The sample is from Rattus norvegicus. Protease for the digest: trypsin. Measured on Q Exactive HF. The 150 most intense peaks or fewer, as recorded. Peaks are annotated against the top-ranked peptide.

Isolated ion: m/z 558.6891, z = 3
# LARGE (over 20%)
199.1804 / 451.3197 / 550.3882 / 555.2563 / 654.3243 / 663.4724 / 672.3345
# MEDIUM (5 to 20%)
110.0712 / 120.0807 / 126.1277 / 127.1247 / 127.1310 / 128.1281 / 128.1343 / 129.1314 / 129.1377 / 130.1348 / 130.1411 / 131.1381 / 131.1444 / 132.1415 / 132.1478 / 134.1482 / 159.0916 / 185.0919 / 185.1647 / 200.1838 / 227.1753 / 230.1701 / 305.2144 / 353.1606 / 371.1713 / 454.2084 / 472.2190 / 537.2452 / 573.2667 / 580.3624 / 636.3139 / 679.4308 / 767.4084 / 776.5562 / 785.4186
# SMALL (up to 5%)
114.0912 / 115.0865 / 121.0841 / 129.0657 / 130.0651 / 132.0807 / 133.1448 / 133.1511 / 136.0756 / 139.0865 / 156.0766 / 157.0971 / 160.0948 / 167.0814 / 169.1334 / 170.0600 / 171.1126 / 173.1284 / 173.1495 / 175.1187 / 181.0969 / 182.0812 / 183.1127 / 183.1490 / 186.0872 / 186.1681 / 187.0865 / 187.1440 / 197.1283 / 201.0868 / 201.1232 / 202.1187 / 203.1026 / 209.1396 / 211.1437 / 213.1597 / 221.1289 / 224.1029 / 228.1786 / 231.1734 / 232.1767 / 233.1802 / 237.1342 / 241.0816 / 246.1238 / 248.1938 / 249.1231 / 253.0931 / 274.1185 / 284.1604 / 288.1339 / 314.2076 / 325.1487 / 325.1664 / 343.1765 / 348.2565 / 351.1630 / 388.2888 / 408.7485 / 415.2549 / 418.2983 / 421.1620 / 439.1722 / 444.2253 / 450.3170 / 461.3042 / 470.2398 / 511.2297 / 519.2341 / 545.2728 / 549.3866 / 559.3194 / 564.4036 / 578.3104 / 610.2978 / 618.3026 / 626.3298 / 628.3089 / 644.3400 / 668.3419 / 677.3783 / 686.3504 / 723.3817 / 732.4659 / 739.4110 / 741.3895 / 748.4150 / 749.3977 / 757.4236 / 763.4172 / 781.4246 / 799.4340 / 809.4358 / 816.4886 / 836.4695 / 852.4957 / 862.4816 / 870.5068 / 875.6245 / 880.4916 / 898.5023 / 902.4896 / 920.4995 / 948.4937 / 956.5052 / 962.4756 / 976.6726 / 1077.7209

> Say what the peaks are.
reporter (126.1277) | reporter (127.1247) | reporter (127.1310) | reporter (128.1281) | reporter (128.1343) | reporter (129.1314) | reporter (129.1377) | reporter (130.1348) | reporter (130.1411) | reporter (131.1381) | reporter (131.1444) | reporter (132.1415) | reporter (132.1478) | reporter (133.1448) | reporter (133.1511) | reporter (134.1482) | int PS-CO (157.0971) | Imm-W (159.0916) | Imm-W M+1 (160.0948) | int PS-H2O (167.0814) | int TV-CO (173.1284) | int TV-H2O (183.1127) | int IP-CO (183.1490) | int PS (185.0919) | int VI-CO (185.1647) | int VI-CO M+1 (186.1681) | a_2 (199.1804) | a_2 M+1 (200.1838) | int TV (201.1232) | int TT (203.1026) | int IP (211.1437) | int VI (213.1597) | b_2 (227.1753) | b_2 M+1 (228.1786) | int SW-CO (246.1238) | int SW (274.1185) | int WT (288.1339) | tag ion (305.2144) | int TVI (314.2076) | int PSW-H2O (353.1606) | int PSW (371.1713) | int TTVI (415.2549) | y_1 (451.3197) | int PSWT (472.2190) | y_2 (550.3882) | int PSWTT (573.2667) | y_3 (663.4724) | int PSWTTV (672.3345) | y_4 (776.5562) | b_7-H2O (781.4246) | b_7 (799.4340) | a_8 (870.5068) | y_5 (875.6245) | b_8-H2O (880.4916) | b_8 (898.5023) | y_6 (976.6726) | y_7 (1077.7209)

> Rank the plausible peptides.
LIPSWTTVILVK[+304.2071]
ID confidence: 0.99

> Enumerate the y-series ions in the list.
y1, y2, y3, y4, y5, y6 and y7.

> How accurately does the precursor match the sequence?
Expected m/z 558.6890; deviation +0.1 ppm.

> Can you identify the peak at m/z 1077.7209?
m/z 1077.7209 is assigned as y_7, that is, the last 7 residues (TTVILVK), charge 1+.

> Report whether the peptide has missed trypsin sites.
Count: 0.